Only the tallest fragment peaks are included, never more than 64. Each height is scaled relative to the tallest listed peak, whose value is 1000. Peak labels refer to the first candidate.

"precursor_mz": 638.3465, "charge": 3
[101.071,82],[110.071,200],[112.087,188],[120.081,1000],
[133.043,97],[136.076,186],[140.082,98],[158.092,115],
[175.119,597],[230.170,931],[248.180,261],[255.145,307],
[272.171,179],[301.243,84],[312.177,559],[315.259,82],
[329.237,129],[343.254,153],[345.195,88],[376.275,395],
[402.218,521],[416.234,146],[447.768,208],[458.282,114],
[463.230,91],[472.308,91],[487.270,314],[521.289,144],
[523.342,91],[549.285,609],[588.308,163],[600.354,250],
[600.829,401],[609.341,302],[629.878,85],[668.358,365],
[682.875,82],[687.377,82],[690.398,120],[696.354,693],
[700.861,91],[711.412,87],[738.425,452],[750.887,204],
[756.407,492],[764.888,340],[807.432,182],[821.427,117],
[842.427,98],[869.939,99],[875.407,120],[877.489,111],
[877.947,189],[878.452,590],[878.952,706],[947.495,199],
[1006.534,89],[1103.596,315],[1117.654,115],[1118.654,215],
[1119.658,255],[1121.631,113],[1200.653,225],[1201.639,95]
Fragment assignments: y1 +R = 175.12 | y2 +P = 272.17 | y6 = 738.43 | y7++ +R = 447.77 | y10++ +PPE = 609.34 | y11++ +F = 682.88 | y12++ +F = 756.41 | b2 +(tmt)-GD = 402.22 | b3 +F = 549.29 | b4 +F = 696.35 | b8++ = 588.31 | b10++ +PQ = 700.86 | b11++ +Q = 764.89 | b12++ +L = 821.43 | y1-NH3 = 158.09 | y2-NH3 = 255.15 | y8-NH3 = 1006.53 | y9-NH3 = 1103.60 | y10-NH3 = 1200.65 | y10-NH3++ = 600.83 | a3 = 521.29 | a4 = 668.36 | Q immonium = 101.07 | R-NH3 immonium = 112.09 | F immonium = 120.08 | intact tag = 230.17
Interpretation: (tmt)-GDFFPPERPQQLPR
Estimated probability: 99%
Close rivals: -
Calculated mass: 1912.0158 Da
Taxon: Gallus gallus
Precursor neutral mass: 1912.018 Da
Residues the ladder does not order: G1-D2, P5-E7, P9-Q10

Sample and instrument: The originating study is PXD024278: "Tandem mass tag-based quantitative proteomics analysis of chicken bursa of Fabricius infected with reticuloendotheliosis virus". organism=Gallus gallus. The study examines how reticuloendotheliosis virus infection changes the proteome of the chicken bursa of Fabricius over time. Uninfected control chickens were compared with chickens 7, 14, 21 and 28 days after intraperitoneal infection, three chickens per group, using TMT labelling with all groups pooled in each multiplexed set. Sample details: strain: specific-pathogen-free chicken; material: bursa of Fabricius; fraction: 5. The digestion used trypsin. For these measurements the instrument was Q Exactive Plus and fragmentation was done by HCD.